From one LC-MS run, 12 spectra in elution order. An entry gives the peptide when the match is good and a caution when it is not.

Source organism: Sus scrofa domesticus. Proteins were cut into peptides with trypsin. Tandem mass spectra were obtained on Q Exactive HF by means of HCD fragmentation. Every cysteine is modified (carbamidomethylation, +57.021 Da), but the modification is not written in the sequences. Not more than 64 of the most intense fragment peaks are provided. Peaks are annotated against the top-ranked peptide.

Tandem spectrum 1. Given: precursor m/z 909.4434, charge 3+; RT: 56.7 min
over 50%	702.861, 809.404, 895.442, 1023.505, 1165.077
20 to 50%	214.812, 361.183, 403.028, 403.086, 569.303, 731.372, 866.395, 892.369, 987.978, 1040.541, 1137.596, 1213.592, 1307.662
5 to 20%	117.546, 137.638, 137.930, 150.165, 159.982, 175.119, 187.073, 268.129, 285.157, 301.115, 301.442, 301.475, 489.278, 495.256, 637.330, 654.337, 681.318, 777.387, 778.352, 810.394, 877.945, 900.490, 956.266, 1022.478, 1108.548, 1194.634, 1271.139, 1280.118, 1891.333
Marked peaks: 175.119 [y1+ +R]; 361.183 [y3+ +GE]; 489.278 [y4+ +K]; 1040.541 [y10+]; 1137.596 [y11+ +P]; 569.303 [y11++]; 1194.634 [y12+ +G]; 1307.662 [y13+ +P[+15.9949]]; 654.337 [y13++]; 702.861 [y14++ +P]; 731.372 [y15++ +G]; 895.442 [y19++]; 987.978 [y21++ +GQ]; 1023.505 [y22++ +A]; 1108.548 [y24++ +GI]; 1165.077 [y25++ +P[+15.9949]]; 1213.592 [y26++ +P]; 187.073 [b2+ +GE]; 301.115 [b4+ +GG]; 681.318 [b8+]; 268.129 [internal-GPP[+15.9949]]; 285.157 [internal-QGV]
Candidates: {"GEGGPP[+15.9949]GIAGQP[+15.9949]GGTGPP[+15.9949]GPP[+15.9949]GPQGVKGER": 0.70}

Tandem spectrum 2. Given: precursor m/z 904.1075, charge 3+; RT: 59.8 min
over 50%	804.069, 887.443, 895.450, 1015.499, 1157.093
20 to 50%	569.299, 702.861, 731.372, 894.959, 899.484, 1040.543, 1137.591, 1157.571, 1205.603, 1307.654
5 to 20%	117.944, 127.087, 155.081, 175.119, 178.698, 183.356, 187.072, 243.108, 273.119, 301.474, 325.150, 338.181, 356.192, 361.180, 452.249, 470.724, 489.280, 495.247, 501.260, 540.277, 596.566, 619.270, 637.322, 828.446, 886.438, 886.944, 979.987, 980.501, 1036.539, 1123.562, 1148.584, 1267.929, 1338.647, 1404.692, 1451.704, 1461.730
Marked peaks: 175.119 [y1+ +R]; 361.180 [y3+ +GE]; 489.280 [y4+ +K]; 1040.543 [y10+]; 1137.591 [y11+ +P]; 569.299 [y11++]; 1307.654 [y13+ +P[+15.9949]G]; 1404.692 [y14+ +P]; 702.861 [y14++]; 1461.730 [y15+ +G]; 731.372 [y15++]; 887.443 [y19++]; 979.987 [y21++ +GQ]; 1015.499 [y22++ +A]; 1157.093 [y25++ +P[+15.9949]GI]; 1205.603 [y26++ +P]; 187.072 [b2+ +GE]; 1148.584 [y25-NH3++]; 127.087 [internal-GP-CO]; 155.081 [internal-GP]; 273.119 [internal-GGTG]; 325.150 [internal-GGPP[+15.9949]]; 452.249 [internal-PP[+15.9949]GIA]; 540.277 [internal-P[+15.9949]GIAGQ]
Candidates: {"GEGGPP[+15.9949]GIAGQPGGTGPP[+15.9949]GPP[+15.9949]GPQGVKGER": 0.35}

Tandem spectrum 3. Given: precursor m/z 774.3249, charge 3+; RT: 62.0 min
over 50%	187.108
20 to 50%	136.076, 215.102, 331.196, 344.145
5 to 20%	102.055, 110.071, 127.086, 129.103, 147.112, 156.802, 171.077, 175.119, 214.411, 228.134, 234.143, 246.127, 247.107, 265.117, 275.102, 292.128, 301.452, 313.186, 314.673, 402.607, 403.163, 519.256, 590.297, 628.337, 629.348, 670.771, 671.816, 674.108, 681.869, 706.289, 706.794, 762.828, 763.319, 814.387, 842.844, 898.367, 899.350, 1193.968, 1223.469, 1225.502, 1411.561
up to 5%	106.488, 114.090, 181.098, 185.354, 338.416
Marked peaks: 147.112 [y1+ +K]; 234.143 [y2+ +S]; 331.196 [y3+ +P]; 519.256 [y5+ +GM]; 590.297 [y6+ +A]; 814.387 [y8+ +SH]; 1225.502 [y11+ +NCH]; 670.771 [y12++ +D]; 1411.561 [y13+ +A]; 706.289 [y13++]; 762.828 [y14++ +I]; 842.844 [y15++ +C]; 215.102 [b2+ +DV]; 344.145 [b3+ +E]; 129.103 [y1-H2O+]; 313.186 [y3-H2O+]; 898.367 [y16-NH3++]; 187.108 [a2+]; 292.128 [internal-YQ]; 102.055 [E immonium]; 110.071 [H immonium]; 136.076 [Y immonium]; 706.794 [y13++ iso1]
Candidates: {"DVEYQCIADNCHSHAGMPSK via the M+2 peak": 0.98}
Order taken from the database: D1-V2, Y4-Q5, N10-H12, S13-H14, G16-M17

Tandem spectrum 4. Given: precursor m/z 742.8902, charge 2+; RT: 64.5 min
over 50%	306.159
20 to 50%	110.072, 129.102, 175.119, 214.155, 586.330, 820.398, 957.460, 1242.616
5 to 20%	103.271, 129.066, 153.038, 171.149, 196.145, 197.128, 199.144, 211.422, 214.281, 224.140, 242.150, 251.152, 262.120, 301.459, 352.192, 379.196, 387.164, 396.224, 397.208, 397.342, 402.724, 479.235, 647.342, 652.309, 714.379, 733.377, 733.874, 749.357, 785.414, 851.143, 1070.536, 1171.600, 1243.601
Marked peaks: 175.119 [y1+ +R]; 306.159 [y2+ +M]; 749.357 [y6+]; 820.398 [y7+ +A]; 957.460 [y8+ +H]; 479.235 [y8++]; 1070.536 [y9+ +L]; 1171.600 [y10+ +T]; 1242.616 [y11+ +A]; 242.150 [b2+ +QI]; 224.140 [b2-H2O+]; 396.224 [b4-H2O+]; 397.208 [b4-NH3+]; 647.342 [b6-NH3+]; 214.155 [a2+]; 733.377 [p-H2O++]; 733.874 [p-NH3++]; 251.152 [internal-LH]; 110.072 [H immonium]
Candidates: {"QIATLHAQVTDMR via the M+1 peak": 0.99}
Order taken from the database: Q1-I2, Q8-D11

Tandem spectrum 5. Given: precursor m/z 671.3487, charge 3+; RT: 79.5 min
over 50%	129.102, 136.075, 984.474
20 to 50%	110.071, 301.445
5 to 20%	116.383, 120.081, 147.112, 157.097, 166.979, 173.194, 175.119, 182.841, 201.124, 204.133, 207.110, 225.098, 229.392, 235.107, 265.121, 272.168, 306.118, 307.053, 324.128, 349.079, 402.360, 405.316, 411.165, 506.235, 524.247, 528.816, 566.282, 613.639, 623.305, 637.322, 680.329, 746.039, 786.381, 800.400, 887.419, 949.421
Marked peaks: 147.112 [y1+ +K]; 204.133 [y2+ +G]; 566.282 [y6+]; 637.322 [y7+ +A]; 800.400 [y8+ +Y]; 887.419 [y9+ +S]; 984.474 [y10+ +P]; 324.128 [b3+ +GEH]; 411.165 [b4+ +S]; 524.247 [b5+ +I]; 623.305 [b6+ +V]; 786.381 [b7+ +Y]; 129.102 [y1-H2O+]; 306.118 [b3-H2O+]; 506.235 [b5-H2O+]; 201.124 [internal-SI]; 207.110 [internal-YA-CO]; 225.098 [internal-HS]; 235.107 [internal-YA]; 110.071 [H immonium]; 120.081 [F immonium]; 136.075 [Y immonium]
Candidates: {"GEHSIVYLKPSYAFGSAGK via the M+1 peak": 0.99}
Order taken from the database: G1-H3, L8-K9, F14-A17

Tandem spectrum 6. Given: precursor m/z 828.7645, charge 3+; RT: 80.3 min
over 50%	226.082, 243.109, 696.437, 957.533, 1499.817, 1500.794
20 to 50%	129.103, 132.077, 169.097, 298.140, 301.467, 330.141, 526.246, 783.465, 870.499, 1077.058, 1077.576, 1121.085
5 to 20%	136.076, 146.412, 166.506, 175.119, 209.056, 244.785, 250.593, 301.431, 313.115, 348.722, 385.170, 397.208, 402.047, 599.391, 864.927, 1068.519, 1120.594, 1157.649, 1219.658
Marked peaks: 175.119 [y1+ +R]; 599.391 [y5+]; 696.437 [y6+ +P]; 348.722 [y6++]; 783.465 [y7+ +S]; 870.499 [y8+ +S]; 957.533 [y9+ +S]; 1157.649 [y11+ +SL]; 1499.817 [y15+]; 1077.058 [y21++]; 1120.594 [y22++ +S]; 243.109 [b2+ +NQ]; 330.141 [b3+ +S]; 226.082 [b2-NH3+]; 313.115 [b3-NH3+]; 169.097 [internal-PA]; 298.140 [internal-PAE]; 385.170 [internal-SPAE]; 397.208 [internal-PAEV]; 526.246 [internal-PAEVE]
Candidates: {"NQSPAEVEKPASSSLSSSPPLLTR via the M+2 peak": 0.90}
Order taken from the database: N1-Q2, P4-K9, P10-S13, S14-L15, P20-T23

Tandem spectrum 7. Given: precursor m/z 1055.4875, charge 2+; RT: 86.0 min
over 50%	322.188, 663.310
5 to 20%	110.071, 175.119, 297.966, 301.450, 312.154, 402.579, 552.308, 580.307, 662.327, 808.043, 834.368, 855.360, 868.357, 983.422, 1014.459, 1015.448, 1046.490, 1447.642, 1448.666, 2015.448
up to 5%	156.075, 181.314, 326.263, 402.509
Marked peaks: 175.119 [y1+ +R]; 322.188 [y2+ +F]; 663.310 [y5+ +PEN[+0.9840]]; 1014.459 [y8+ +HVD]; 834.368 [y13++]; 580.307 [b5+]; 855.360 [b7+ +CD]; 983.422 [b8+ +Q]; 1447.642 [b12+]; 312.154 [b3-H2O+]; 1046.490 [p-H2O++]; 110.071 [H immonium]
Candidates: {"LSELHCDQLHVDPEN[+0.9840]FR": 0.99}
Order taken from the database: L1-L4, C6-D7, H10-D12, P13-N15

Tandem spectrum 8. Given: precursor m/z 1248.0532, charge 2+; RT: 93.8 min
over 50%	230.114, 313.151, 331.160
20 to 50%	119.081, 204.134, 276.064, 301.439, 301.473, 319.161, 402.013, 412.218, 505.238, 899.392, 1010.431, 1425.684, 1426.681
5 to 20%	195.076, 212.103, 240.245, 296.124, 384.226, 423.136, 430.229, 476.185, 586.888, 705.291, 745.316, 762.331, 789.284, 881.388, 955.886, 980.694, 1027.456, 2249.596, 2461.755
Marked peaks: 204.134 [y2+ +GK]; 319.161 [y3+ +D]; 505.238 [y4+ +W]; 762.331 [y6+ +QE]; 899.392 [y7+ +H]; 1027.456 [y8+ +Q]; 1425.684 [y12+]; 230.114 [b2+ +TQ]; 331.160 [b3+ +T]; 430.229 [b4+ +V]; 705.291 [b6+ +CD]; 745.316 [y6-NH3+]; 881.388 [y7-H2O+]; 1010.431 [y8-NH3+]; 212.103 [b2-H2O+]; 313.151 [b3-H2O+]; 412.218 [b4-H2O+]; 276.064 [internal-CD]; 1426.681 [y12+ iso1]
Candidates: {"TQTVCDFTN[+0.9840]GELVQHQEWDGK via the M+2 peak": 0.90}
Order taken from the database: T1-Q2, C5-D6, F7-N9, G10-V13, Q16-E17, G20-K21

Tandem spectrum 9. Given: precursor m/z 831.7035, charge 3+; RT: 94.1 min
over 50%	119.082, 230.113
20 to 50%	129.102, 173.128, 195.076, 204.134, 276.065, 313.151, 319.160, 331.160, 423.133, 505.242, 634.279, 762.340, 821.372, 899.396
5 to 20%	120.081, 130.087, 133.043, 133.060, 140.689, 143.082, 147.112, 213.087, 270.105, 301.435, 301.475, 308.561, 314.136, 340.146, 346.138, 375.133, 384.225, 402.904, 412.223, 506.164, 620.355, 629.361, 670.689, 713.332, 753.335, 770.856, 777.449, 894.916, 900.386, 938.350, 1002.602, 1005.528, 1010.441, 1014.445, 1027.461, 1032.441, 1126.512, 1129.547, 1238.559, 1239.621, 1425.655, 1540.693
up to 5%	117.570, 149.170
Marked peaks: 147.112 [y1+ +K]; 204.134 [y2+ +G]; 319.160 [y3+ +D]; 505.242 [y4+ +W]; 634.279 [y5+ +E]; 762.340 [y6+ +Q]; 899.396 [y7+ +H]; 1027.461 [y8+ +Q]; 1126.512 [y9+ +V]; 1239.621 [y10+ +L]; 1425.655 [y12+ +GE]; 713.332 [y12++]; 1540.693 [y13+ +N[+0.9840]]; 770.856 [y13++]; 821.372 [y14++ +T]; 894.916 [y15++ +F]; 1032.441 [y17++ +CD]; 230.113 [b2+ +TQ]; 331.160 [b3+ +T]; 129.102 [y1-H2O+]; 130.087 [y1-NH3+]; 1010.441 [y8-NH3+]; 213.087 [b2-NH3+]; 313.151 [b3-H2O+]; 314.136 [b3-NH3+]; 412.223 [b4-H2O+]; 276.065 [internal-CD]; 375.133 [internal-VCD]; 423.133 [internal-CDF]; 120.081 [F immonium]; 133.043 [C(cam) immonium]
Candidates: {"TQTVCDFTN[+0.9840]GELVQHQEWDGK": 0.99}
Order taken from the database: T1-Q2, C5-D6, G10-E11

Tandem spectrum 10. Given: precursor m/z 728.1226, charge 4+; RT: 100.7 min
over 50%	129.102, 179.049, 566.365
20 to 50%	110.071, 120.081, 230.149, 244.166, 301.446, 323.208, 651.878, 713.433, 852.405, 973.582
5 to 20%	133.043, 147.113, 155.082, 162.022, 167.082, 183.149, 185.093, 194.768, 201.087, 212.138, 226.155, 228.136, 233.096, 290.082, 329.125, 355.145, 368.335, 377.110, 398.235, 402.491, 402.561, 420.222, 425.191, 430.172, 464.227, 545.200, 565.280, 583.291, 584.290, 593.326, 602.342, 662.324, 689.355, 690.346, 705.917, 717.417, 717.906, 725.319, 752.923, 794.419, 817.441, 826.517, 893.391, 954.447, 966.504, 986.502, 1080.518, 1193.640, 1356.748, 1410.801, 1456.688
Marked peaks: 147.113 [y1+ +K]; 244.166 [y2+ +P]; 566.365 [y5+ +PPK]; 713.433 [y6+ +F]; 826.517 [y7+ +I]; 973.582 [y8+ +F]; 1410.801 [y13+]; 705.917 [y13++]; 230.149 [b2+ +TK]; 584.290 [b5+ +PPC]; 794.419 [b7+ +PI]; 954.447 [b8+ +C]; 129.102 [y1-H2O+]; 226.155 [y2-H2O+]; 212.138 [b2-H2O+]; 323.208 [internal-KPP]; 329.125 [internal-CPA]; 355.145 [internal-PPC]; 377.110 [internal-CES]; 545.200 [internal-PACES]; 565.280 [internal-PPCPI]; 120.081 [F immonium]; 133.043 [C(cam) immonium]
Candidates: {"TKPPCPICPACESPGPSVFIFPPKPK via the M+1 peak": 0.90}
Order taken from the database: T1-K2, P3-C5, P6-I7, P9-S13, P14-V18, P22-K24

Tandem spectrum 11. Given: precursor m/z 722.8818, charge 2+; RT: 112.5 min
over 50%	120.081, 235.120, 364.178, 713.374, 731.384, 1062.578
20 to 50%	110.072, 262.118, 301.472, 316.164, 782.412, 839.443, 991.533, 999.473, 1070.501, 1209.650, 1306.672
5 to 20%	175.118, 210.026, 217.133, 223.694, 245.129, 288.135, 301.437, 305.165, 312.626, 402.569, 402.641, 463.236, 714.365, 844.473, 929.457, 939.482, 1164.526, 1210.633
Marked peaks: 175.118 [y1+ +R]; 731.384 [y7+]; 844.473 [y8+ +L]; 991.533 [y9+ +F]; 1062.578 [y10+ +A]; 1209.650 [y11+ +F]; 1306.672 [y12+ +P]; 235.120 [b2+ +HP]; 713.374 [b6+]; 714.365 [y7-NH3+]; 364.178 [b3-H2O+]; 939.482 [b8-H2O+]; 217.133 [internal-PF-CO]; 245.129 [internal-PF]; 316.164 [internal-PFA]; 463.236 [internal-PFAF]; 110.072 [H immonium]; 120.081 [F immonium]
Candidates: {"HPFAFLPFSAGPR via the M+1 peak": 0.99}
Order taken from the database: P7-P12

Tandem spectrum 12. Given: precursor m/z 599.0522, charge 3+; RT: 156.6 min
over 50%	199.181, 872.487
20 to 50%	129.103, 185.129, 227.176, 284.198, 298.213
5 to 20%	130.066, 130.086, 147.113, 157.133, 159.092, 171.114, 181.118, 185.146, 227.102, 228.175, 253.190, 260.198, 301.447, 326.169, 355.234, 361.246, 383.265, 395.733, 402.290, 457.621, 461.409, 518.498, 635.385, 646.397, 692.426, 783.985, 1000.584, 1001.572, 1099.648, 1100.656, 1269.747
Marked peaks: 147.113 [y1+ +K]; 260.198 [y2+ +L]; 361.246 [y3+ +T]; 646.397 [y5+ +VW]; 872.487 [y7+ +PE]; 1000.584 [y8+ +K]; 1099.648 [y9+ +V]; 1269.747 [y11+ +GL]; 635.385 [y11++]; 783.985 [y14++ +ALL]; 227.176 [b2+ +IL]; 298.213 [b3+ +A]; 129.103 [y1-H2O+]; 130.086 [y1-NH3+]; 199.181 [a2+]; 157.133 [internal-LA-CO]; 171.114 [internal-LG]; 185.129 [internal-LA]; 227.102 [internal-PE]; 284.198 [internal-LLG]; 326.169 [internal-PEV]; 355.234 [internal-ALLG]; 383.265 [internal-LGLV]; 159.092 [W immonium]; 1100.656 [y9+ iso1]
Candidates: {"ILALLGLVKPEVWTLK via the M+2 peak": 0.99}
Order taken from the database: G6-L7, P10-E11, V12-W13